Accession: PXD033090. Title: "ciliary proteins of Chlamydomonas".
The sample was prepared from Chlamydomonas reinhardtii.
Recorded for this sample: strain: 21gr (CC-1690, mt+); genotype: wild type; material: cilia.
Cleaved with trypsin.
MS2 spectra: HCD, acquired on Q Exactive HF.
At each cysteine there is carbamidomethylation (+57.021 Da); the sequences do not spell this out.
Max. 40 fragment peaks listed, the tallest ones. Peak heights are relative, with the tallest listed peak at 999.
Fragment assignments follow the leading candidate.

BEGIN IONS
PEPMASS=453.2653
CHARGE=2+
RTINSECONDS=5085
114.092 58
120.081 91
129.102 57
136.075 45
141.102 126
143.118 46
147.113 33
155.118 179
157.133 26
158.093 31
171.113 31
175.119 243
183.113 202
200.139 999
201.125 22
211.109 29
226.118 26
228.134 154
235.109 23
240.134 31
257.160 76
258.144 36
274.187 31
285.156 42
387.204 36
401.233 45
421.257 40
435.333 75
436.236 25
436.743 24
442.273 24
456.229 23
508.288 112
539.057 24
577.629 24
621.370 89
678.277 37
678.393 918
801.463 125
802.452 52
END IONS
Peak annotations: 175.119 y1, 274.187 y2, 421.257 y3, 508.288 y4, 621.370 y5, 678.393 y6, 228.134 b2, 285.156 b3, 158.093 y1-NH3, 211.109 b2-NH3, 200.139 a2, 257.160 a3, 143.118 int IG-CO, 171.113 int IG, 183.113 int LS-H2O, 201.125 int LS, 235.109 int SF, 240.134 int GLS-H2O, 258.144 int GLS, 120.081 Imm-F
Likeliest peptide: NIGLSFVR [secure, 99%]
Calculated mass: 904.5131 Da; Mass error: +3.3 ppm; Intensity explained: 75%; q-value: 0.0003; Observed mass: 904.516 Da; Residues whose order the peaks leave open: N1-I2